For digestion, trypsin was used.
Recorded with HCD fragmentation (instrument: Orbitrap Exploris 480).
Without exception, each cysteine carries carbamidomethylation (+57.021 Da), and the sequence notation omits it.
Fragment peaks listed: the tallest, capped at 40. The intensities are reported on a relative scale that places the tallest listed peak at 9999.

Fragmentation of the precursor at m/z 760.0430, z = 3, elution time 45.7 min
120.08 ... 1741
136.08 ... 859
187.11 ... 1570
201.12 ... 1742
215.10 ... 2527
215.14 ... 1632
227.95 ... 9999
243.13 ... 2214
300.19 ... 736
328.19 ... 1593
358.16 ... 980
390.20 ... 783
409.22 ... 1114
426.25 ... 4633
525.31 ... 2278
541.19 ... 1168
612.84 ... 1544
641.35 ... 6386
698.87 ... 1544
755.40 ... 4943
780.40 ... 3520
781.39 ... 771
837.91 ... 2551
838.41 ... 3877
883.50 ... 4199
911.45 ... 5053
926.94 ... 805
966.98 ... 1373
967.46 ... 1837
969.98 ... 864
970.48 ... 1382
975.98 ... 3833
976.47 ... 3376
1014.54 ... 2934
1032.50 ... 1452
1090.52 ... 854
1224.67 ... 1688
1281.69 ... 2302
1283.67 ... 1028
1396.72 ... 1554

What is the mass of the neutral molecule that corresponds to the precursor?
Take the m/z, subtract 1.00728, multiply what remains by 3, and you get 2277.107 Da.

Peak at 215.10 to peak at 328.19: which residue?
Between the peaks lies a gap of 113.09, matching leucine or isoleucine (L/I), for which the residue mass is 113.08.

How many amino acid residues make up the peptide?
Residue count: 20.

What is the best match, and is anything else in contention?
VDIEFDYDGPLMKTEVPGPR
Reliability: 99%

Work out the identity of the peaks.
641.35 is y12++, 911.45 is y16++, 755.40 is y7+, 426.25 is y4+, 883.50 is y8+, 838.41 is y15++ isotope, 975.98 is y17++, 780.40 is y14++, 1014.54 is y9+, 837.91 is y15++, 215.10 is b2+, 1281.69 is y12+, 525.31 is y5+, 243.13 is internal IE, 967.46 is y17-NH3++, 120.08 is immonium F, 1224.67 is y11+, 215.14 is internal IE-CO, 328.19 is b3+, 187.11 is a2+, 1396.72 is y13+, 612.84 is y11++, 698.87 is y13++, 1032.50 is y18++, 966.98 is y17-H2O++, 541.19 is internal FDYD, 409.22 is y4-NH3+, 358.16 is internal DIE, 136.08 is immonium Y, 926.94 is b16++, 300.19 is a3+

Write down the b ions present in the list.
b2, b3 and b16.

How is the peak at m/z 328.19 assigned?
For m/z 328.19, the assignment is b3+: the first 3 residues (VDI), charge 1+.